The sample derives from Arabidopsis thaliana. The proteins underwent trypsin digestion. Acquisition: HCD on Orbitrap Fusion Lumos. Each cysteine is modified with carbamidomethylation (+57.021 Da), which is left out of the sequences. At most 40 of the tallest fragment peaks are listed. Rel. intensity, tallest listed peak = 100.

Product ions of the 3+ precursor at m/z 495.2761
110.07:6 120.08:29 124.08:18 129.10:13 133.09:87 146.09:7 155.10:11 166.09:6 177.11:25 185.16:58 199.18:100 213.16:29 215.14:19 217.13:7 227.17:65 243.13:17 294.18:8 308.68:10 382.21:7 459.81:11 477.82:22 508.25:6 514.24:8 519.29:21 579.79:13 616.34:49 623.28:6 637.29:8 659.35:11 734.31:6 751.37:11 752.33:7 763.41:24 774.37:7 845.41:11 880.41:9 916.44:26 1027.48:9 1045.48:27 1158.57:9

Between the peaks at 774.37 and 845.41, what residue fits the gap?
Here the gap is 71.04, a match for alanine (A) with its residue mass of 71.04.

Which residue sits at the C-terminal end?
Phenylalanine [F].

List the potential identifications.
  LLVLEAADHLDKF: 99%

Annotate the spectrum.
110.07 immonium H, 120.08 immonium F, 166.09 y1, 185.16 internal-LV-CO, 199.18 a2, 213.16 internal-LV, 215.14 internal-LE-CO, 227.17 b2, 243.13 internal-LE, 294.18 y2, 514.24 y9-H2O(2+), 579.79 y10(2+), 659.35 y5, 774.37 y6, 845.41 y7, 916.44 y8, 1027.48 y9-H2O, 1045.48 y9, 1158.57 y10

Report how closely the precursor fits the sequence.
The m/z should be 495.2767 in theory, so the error is -1.2 ppm.

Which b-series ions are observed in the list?
b2.